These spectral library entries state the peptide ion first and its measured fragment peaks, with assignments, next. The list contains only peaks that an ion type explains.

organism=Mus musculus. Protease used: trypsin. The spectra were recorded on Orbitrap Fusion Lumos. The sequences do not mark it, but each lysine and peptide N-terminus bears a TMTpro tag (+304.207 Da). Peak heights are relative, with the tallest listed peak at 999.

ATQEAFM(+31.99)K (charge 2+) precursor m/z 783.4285
230.113 90 int TQ
305.214 552 whole tag
348.256 342 a1
376.251 621 b1
451.319 999 y1
477.299 296 b2
577.363 69 a3
605.357 296 b3
614.349 256 y2
706.403 141 a4
734.399 625 b4
761.417 371 y3
788.402 73 b5-NH3
805.435 453 b5
832.453 477 y4
924.508 100 a6
943.487 72 y5-H2O
952.501 250 b6
961.493 231 y5
1089.548 101 y6
1190.599 288 y7
Certainty: high